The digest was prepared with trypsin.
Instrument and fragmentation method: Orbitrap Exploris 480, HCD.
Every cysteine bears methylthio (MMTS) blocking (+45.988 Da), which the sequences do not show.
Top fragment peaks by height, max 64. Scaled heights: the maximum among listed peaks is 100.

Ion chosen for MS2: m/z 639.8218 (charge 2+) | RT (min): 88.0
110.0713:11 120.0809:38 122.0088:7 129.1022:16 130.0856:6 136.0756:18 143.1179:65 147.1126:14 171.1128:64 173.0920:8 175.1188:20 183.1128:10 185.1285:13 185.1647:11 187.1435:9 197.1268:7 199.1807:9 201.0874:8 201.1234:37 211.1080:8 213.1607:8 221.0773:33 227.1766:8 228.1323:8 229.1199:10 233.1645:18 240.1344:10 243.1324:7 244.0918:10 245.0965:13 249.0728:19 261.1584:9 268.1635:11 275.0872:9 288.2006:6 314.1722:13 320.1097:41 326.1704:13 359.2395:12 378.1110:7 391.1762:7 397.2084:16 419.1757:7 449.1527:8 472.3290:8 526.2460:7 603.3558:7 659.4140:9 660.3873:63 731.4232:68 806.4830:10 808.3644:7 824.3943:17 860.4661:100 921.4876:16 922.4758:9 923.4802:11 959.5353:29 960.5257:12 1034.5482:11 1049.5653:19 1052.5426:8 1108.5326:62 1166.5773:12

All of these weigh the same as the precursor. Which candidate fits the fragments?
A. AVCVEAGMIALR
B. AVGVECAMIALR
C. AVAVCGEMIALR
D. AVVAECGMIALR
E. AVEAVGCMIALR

A (AVCVEAGMIALR).

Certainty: near certain, 99%
Ion assignments: 860.4661 is y8, 731.4232 is y7, 143.1179 is a2, 171.1128 is b2, 660.3873 is y6, 1108.5326 is y10, 320.1097 is b3, 201.1234 is internal VE-CO, 221.0773 is internal VC-CO, 959.5353 is y9, 175.1188 is y1, 249.0728 is internal VC, 185.1285 is internal IA, 359.2395 is y3, 229.1199 is internal VE, 472.3290 is y4, 201.0874 is internal EA, 173.0920 is internal EA-CO, 211.1080 is internal VE-H2O, 449.1527 is internal CVEA, 419.1757 is b4, 288.2006 is y2